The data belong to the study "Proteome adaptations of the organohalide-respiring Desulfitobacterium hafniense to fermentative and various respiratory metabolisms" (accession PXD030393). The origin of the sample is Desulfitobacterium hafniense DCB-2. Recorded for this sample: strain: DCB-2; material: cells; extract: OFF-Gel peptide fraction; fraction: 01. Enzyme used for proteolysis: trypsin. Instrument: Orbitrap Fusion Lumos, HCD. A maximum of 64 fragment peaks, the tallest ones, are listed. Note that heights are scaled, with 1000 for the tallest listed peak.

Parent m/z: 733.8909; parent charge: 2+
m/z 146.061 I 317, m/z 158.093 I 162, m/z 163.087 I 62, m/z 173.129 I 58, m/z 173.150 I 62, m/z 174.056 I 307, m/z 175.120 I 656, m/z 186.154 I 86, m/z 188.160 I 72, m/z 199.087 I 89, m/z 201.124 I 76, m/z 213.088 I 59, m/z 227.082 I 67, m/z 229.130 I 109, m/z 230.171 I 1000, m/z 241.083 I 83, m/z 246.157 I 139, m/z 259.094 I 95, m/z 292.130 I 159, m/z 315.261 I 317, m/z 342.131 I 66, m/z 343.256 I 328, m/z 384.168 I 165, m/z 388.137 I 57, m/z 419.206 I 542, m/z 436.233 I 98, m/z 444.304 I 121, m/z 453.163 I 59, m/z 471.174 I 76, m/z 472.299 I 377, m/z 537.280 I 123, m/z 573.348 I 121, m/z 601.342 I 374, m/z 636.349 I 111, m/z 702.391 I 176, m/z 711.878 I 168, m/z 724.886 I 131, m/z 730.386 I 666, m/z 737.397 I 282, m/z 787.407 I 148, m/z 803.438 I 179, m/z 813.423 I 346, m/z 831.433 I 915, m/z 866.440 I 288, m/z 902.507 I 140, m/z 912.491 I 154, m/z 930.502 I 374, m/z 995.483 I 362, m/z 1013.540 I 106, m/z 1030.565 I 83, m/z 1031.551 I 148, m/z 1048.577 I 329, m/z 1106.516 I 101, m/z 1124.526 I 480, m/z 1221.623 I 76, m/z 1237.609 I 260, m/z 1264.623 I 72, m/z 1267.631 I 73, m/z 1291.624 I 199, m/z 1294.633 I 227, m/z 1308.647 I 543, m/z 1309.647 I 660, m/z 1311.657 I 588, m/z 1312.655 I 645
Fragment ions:
- 175.12: y1+ +R
- 246.16: y2+ +A
- 436.23: y3+ +W(+3.99)
- 537.28: y4+ +T
- 636.35: y5+ +V
- 737.40: y6+ +T
- 866.44: y7+ +E
- 995.48: y8+ +E
- 1124.53: y9+ +E
- 343.26: b1+ +(+229.16)-L
- 472.30: b2+ +E
- 601.34: b3+ +E
- 730.39: b4+ +E
- 831.43: b5+ +T
- 930.50: b6+ +V
- 1031.55: b7+ +T
- 1221.62: b8+ +W(+3.99)
- 158.09: y1-NH3+
- 229.13: y2-NH3+
- 419.21: y3-NH3+
- 1106.52: y9-H2O+
- 813.42: b5-H2O+
- 912.49: b6-H2O+
- 1013.54: b7-H2O+
- 315.26: a1+
- 444.30: a2+
- 573.35: a3+
- 702.39: a4+
- 803.44: a5+
- 902.51: a6+
- 724.89: precursor-H2O++
- 173.13: internal TV-CO
- 201.12: internal TV
- 241.08: internal EE-H2O
- 259.09: internal EE
- 292.13: internal TW(+3.99)
- 388.14: internal EEE
- 230.17: cleaved tag
Shortlist:
1. (+229.16)-LEEETVTW(+3.99)AR 0.90
Elemental formula: C61[13C]4H104N15[15N]O22
Theoretical neutral mass: 1465.7616 Da
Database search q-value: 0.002
Protein's organism: Desulfitobacterium hafniense
Residues whose order the peaks leave open: none